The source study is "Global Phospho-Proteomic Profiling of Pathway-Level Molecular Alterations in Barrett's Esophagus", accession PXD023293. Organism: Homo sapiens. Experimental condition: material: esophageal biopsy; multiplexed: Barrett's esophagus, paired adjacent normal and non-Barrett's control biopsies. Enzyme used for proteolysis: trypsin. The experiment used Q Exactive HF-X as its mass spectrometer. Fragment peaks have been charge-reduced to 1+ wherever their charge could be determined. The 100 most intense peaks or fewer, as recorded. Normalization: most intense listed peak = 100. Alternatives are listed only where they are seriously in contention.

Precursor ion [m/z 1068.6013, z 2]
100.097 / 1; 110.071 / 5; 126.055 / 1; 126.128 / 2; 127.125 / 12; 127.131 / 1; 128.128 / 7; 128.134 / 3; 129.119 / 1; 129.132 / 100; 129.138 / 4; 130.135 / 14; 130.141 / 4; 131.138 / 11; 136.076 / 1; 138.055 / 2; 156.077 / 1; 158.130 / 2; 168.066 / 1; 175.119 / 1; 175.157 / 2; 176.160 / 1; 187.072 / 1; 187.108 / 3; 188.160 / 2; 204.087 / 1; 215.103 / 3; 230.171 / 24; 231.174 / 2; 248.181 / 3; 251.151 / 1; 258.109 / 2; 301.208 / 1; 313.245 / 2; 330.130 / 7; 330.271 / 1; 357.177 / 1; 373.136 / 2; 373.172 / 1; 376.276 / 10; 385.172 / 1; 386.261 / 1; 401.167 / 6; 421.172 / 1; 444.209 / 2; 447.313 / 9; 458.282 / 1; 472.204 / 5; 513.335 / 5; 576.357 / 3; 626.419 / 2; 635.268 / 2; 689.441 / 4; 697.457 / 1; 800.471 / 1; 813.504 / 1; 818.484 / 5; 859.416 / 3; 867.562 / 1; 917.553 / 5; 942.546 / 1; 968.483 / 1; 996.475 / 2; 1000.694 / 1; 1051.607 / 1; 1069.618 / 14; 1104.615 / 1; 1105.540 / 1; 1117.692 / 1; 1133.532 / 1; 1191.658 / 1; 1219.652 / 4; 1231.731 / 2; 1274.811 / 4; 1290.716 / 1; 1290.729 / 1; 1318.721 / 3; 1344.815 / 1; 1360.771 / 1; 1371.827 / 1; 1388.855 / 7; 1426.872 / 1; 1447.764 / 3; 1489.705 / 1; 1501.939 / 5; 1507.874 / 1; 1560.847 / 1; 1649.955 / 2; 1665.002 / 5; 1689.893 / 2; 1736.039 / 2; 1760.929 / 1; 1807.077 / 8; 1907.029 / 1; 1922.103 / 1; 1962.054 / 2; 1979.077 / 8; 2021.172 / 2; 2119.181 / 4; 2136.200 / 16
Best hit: DVDAAYLNK[+229.1629]VELEAK[+229.1629]
Estimated confidence: confident
Modifications: a TMT 6/10/11-plex tag on K9 and a TMT 6/10/11-plex tag on K15; Chemical formula: C90[13C]8H160N20[15N]2O30; Error: +0.0 ppm; Explained intensity: 78%; Cleavages seen: 14 of 14; Neutral mass: 2135.188 Da
Fragment annotation: reporter (129.132), cleaved tag (230.171), prec (2136.200), reporter (130.135), reporter (127.125), reporter (131.138), y_1 (376.276), y_2 (447.313), y_12 (1807.077), reporter (128.128), y_8 (1388.855), b_3 (330.130), b_4 (401.167), y_9 (1501.939), b_5 (472.204), y_5 (818.484), y_10 (1665.002), y_6 (917.553), b_9 (1219.652), y_4 (689.441), reporter (129.138), reporter (130.141), y_7 (1274.811), y_3 (576.357), reporter (128.134), b_11 (1447.764), b_2 (215.103), b_10 (1318.721), a_2 (187.108), a_5 (444.209), y_14 (2021.172), y_11 (1736.039), cleaved tag 13C (231.174), internal DAA (258.109), b_13 (1689.893), b_6 (635.268), reporter (126.128), y_13 (1922.103), a_10 (1290.729), Imm-Y (136.076), b_12 (1560.847), reporter (127.131), a_9 (1191.658), a_4 (373.172), internal DA (187.072), internal VDAA (357.177), b_14 (1760.929), internal DAAY (421.172), y_5-H2O (800.471), y_8-NH3 (1371.827)